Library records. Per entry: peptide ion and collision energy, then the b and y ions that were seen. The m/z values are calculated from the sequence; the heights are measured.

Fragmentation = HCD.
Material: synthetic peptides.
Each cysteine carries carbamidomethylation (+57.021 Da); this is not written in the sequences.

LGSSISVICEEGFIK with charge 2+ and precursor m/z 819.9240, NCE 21
(147.113, 141) "y1"
(258.145, 56) "b3"
(260.197, 131) "y2"
(345.177, 140) "b4"
(407.265, 73) "y3"
(458.261, 261) "b5"
(464.287, 140) "y4"
(545.293, 110) "b6"
(593.329, 75) "y5"
(644.361, 127) "b7"
(691.355, 53) "y12²⁺"
(722.372, 107) "y6"
(734.871, 85) "y13²⁺"
(757.445, 96) "b8"
(763.382, 65) "y14²⁺"
(882.403, 555) "y7"
(995.487, 906) "y8"
(1094.555, 290) "y9"
(1175.561, 53) "b11"
(1181.587, 999) "y10"
(1232.583, 47) "b12"
(1294.671, 147) "y11"
(1381.703, 48) "y12"
(1492.735, 56) "b14"

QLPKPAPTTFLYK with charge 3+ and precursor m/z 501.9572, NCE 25
(147.113, 129) "y1"
(242.150, 344) "b2"
(282.679, 18) "b5²⁺"
(285.668, 38) "y4²⁺"
(310.176, 135) "y2"
(318.197, 24) "b6²⁺"
(336.192, 59) "y5²⁺"
(339.203, 8) "b3"
(366.724, 6) "b7²⁺"
(423.260, 114) "y3"
(435.242, 703) "y7²⁺"
(467.771, 6) "b9²⁺"
(470.761, 6) "y8²⁺"
(519.287, 272) "y9²⁺"
(541.306, 9) "b10²⁺"
(564.350, 6) "b5"
(570.329, 189) "y4"
(583.334, 117) "y10²⁺"
(597.848, 6) "b11²⁺"
(631.861, 999) "y11²⁺"
(635.388, 27) "b6"
(671.376, 256) "y5"
(679.379, 11) "b12²⁺"
(688.403, 36) "y12²⁺"
(772.424, 207) "y6"
(869.477, 313) "y7"
(940.514, 30) "y8"
(1037.567, 582) "y9"
(1081.604, 4) "b10"

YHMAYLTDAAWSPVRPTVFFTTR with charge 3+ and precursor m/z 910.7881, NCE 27
(175.119, 16) "y1"
(301.130, 999) "b2"
(432.170, 446) "b3"
(503.207, 173) "b4"
(666.270, 131) "b5"
(704.391, 42) "y12²⁺"
(779.354, 114) "b6"
(797.430, 47) "y13²⁺"
(832.949, 33) "y14²⁺"
(868.468, 184) "y15²⁺"
(925.981, 96) "y16²⁺"
(968.520, 23) "y8"
(976.505, 291) "y17²⁺"
(1033.047, 284) "y18²⁺"
(1114.579, 310) "y19²⁺"
(1137.503, 19) "b10"
(1150.097, 374) "y20²⁺"
(1215.617, 693) "y21²⁺"

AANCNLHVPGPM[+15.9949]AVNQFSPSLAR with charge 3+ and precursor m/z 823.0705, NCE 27
(175.119, 120) "y1"
(543.325, 325) "y5"
(566.272, 55) "b11²⁺"
(630.357, 559) "y6"
(639.790, 444) "b12²⁺"
(644.282, 44) "b6"
(675.308, 616) "b13²⁺"
(717.364, 150) "y13²⁺"
(724.842, 230) "b14²⁺"
(777.425, 632) "y7"
(781.341, 136) "b7"
(781.864, 133) "b15²⁺"
(794.401, 423) "y15²⁺"
(845.893, 185) "b16²⁺"
(880.409, 608) "b8"
(905.484, 280) "y8"
(919.427, 228) "b17²⁺"
(977.462, 49) "b9"
(1019.527, 999) "y9"
(1034.484, 265) "b10"
(1118.595, 147) "y10"
(1189.632, 132) "y11"
(1448.677, 69) "b14"

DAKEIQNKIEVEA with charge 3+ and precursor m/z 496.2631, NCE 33
(187.071, 327) "b2"
(219.098, 217) "y2"
(279.150, 23) "b5²⁺"
(315.166, 384) "b3"
(318.166, 35) "y3"
(343.179, 33) "b6²⁺"
(400.201, 37) "b7²⁺"
(444.209, 999) "b4"
(464.248, 224) "b8²⁺"
(520.790, 340) "b9²⁺"
(557.293, 705) "b5"
(560.293, 35) "y5"
(585.312, 809) "b10²⁺"
(634.846, 231) "b11²⁺"
(685.352, 320) "b6"
(699.367, 59) "b12²⁺"
(799.394, 245) "b7"
(802.430, 35) "y7"
(927.489, 167) "b8"
(1040.573, 52) "b9"
(1169.616, 53) "b10"

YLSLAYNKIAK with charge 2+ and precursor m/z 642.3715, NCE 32
(147.113, 142) "y1"
(218.150, 154) "y2"
(277.155, 552) "b2"
(331.234, 66) "y3"
(364.187, 281) "b3"
(368.721, 13) "y6²⁺"
(404.240, 91) "y7²⁺"
(459.329, 80) "y4"
(460.782, 87) "y8²⁺"
(504.298, 347) "y9²⁺"
(548.308, 28) "b5"
(560.840, 151) "y10²⁺"
(573.372, 131) "y5"
(711.371, 9) "b6"
(736.435, 391) "y6"
(807.472, 607) "y7"
(825.414, 7) "b7"
(920.556, 212) "y8"
(953.509, 16) "b8"
(1007.588, 999) "y9"
(1066.593, 40) "b9"
(1120.672, 71) "y10"
(1137.630, 31) "b10"

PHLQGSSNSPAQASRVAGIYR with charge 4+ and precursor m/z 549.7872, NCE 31
(175.119, 68) "y1"
(235.119, 121) "b2"
(238.634, 9) "b4²⁺"
(348.203, 39) "b3"
(411.199, 38) "b8²⁺"
(430.242, 321) "y12³⁺"
(451.266, 15) "y3"
(454.715, 101) "b9²⁺"
(459.253, 28) "y13³⁺"
(461.267, 35) "y8²⁺"
(476.262, 61) "b4"
(496.785, 152) "y9²⁺"
(508.288, 30) "y4"
(533.283, 83) "b5"
(560.815, 312) "y10²⁺"
(596.333, 319) "y11²⁺"
(620.315, 59) "b6"
(620.322, 59) "b19³⁺"
(644.860, 999) "y12²⁺"
(688.376, 199) "y13²⁺"
(707.347, 51) "b7"
(745.397, 83) "y14²⁺"
(788.913, 25) "y15²⁺"
(821.390, 93) "b8"
(908.422, 50) "b9"

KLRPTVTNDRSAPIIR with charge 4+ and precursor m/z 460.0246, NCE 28
(175.119, 80) "y1"
(249.674, 52) "y4²⁺"
(288.203, 20) "y2"
(348.232, 8) "b6²⁺"
(381.547, 7) "y10³⁺"
(401.287, 13) "y3"
(406.759, 73) "y7²⁺"
(447.253, 25) "b12³⁺"
(464.272, 15) "y8²⁺"
(480.604, 13) "y13³⁺"
(498.340, 59) "y4"
(513.291, 21) "b9²⁺"
(521.294, 81) "y9²⁺"
(532.637, 111) "y14³⁺"
(570.332, 999) "y15³⁺"
(571.817, 244) "y10²⁺"
(621.352, 37) "y11²⁺"
(656.409, 23) "y6"
(670.376, 39) "b12²⁺"
(671.875, 9) "y12²⁺"
(720.402, 38) "y13²⁺"
(775.444, 21) "b14²⁺"